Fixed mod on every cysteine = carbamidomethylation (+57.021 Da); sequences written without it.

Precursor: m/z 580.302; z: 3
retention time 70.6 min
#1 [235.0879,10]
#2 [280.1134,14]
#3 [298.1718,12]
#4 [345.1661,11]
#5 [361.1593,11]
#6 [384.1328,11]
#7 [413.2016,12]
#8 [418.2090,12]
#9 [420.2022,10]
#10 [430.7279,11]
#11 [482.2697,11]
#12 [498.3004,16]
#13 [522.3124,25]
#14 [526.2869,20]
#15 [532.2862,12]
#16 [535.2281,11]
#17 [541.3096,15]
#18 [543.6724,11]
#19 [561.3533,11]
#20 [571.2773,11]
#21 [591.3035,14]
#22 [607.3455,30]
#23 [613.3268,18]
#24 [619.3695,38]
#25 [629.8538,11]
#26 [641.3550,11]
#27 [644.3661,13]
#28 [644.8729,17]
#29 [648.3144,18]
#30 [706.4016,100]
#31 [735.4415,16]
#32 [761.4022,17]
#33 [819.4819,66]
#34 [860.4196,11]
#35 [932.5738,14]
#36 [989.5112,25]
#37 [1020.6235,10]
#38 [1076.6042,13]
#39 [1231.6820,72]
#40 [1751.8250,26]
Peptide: SLCFPDSLISPIHPR (50%) / SLCFPDSLLSPIHPR (50%)
I/L variants: identical fragment masses.
Fragment ions (first sequence):
#1 [235.0879,10] <none>
#2 [280.1134,14] <none>
#3 [298.1718,12] <none>
#4 [345.1661,11] <none>
#5 [361.1593,11] <b_3>
#6 [384.1328,11] <none>
#7 [413.2016,12] <int. PDSL>
#8 [418.2090,12] <none>
#9 [420.2022,10] <none>
#10 [430.7279,11] <none>
#11 [482.2697,11] <none>
#12 [498.3004,16] <none>
#13 [522.3124,25] <y_4>
#14 [526.2869,20] <int. PDSLI>
#15 [532.2862,12] <none>
#16 [535.2281,11] <none>
#17 [541.3096,15] <none>
#18 [543.6724,11] <none>
#19 [561.3533,11] <none>
#20 [571.2773,11] <none>
#21 [591.3035,14] <none>
#22 [607.3455,30] <y_11-18^2>
#23 [613.3268,18] <none>
#24 [619.3695,38] <y_5>
#25 [629.8538,11] <none>
#26 [641.3550,11] <none>
#27 [644.3661,13] <none>
#28 [644.8729,17] <none>
#29 [648.3144,18] <none>
#30 [706.4016,100] <y_6>
#31 [735.4415,16] <none>
#32 [761.4022,17] <none>
#33 [819.4819,66] <y_7>
#34 [860.4196,11] <none>
#35 [932.5738,14] <y_8>
#36 [989.5112,25] <none>
#37 [1020.6235,10] <none>
#38 [1076.6042,13] <none>
#39 [1231.6820,72] <y_11>
#40 [1751.8250,26] <none>

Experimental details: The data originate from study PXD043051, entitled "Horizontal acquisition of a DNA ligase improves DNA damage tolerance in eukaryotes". The sample originates from Adineta vaga. Recorded for this sample: material: whole animal soluble protein extract. Digest: trypsin. The mass spectrometer used for acquisition was timsTOF Pro.